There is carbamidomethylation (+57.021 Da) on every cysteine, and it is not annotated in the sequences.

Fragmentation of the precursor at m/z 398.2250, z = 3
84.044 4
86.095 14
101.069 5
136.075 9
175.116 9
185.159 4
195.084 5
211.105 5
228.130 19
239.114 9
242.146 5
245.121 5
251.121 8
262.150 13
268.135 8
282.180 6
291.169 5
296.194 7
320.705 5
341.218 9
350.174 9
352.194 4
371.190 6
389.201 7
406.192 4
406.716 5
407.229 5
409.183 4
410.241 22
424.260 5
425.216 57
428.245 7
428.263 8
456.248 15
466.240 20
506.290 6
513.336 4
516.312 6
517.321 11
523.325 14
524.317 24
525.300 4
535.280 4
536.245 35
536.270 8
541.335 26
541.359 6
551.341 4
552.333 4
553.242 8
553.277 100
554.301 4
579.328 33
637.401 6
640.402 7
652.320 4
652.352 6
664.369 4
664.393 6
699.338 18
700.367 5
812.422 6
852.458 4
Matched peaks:
84.044 → immonium Q-NH3
86.095 → immonium L/I
136.075 → immonium Y
175.116 → y1
211.105 → b2-NH3
228.130 → b2
245.121 → y2-NH3
262.150 → y2
268.135 → y4-H2O++
341.218 → b3
410.241 → b4-H2O
425.216 → y3
428.245 → b4
513.336 → a5
523.325 → b5-H2O
524.317 → b5-NH3
536.245 → y4-NH3
541.335 → b5
553.277 → y4
640.402 → b6
652.352 → y5
852.458 → y7
Ranking:
1. VQISLVQYSR, probability 99%
PTMs: none; Chemical formula: C53H89N15O16; Calculated monoisotopic mass: 1191.6612 Da; Precursor mass error: -6.7 ppm; Bond coverage: 8 of 9; From protein: Collagen alpha-1(XII) chain (COL12A1, Q99715); Location: 477-486; Protein's organism: Homo sapiens; Residues the ladder does not order: V1-Q2

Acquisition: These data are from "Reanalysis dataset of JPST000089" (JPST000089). The sample comes from Homo sapiens. Sample conditions: strain: TIG-120; material: dermal fibroblast cells. The digest was prepared with trypsin. The peptides were measured on TripleTOF 5600.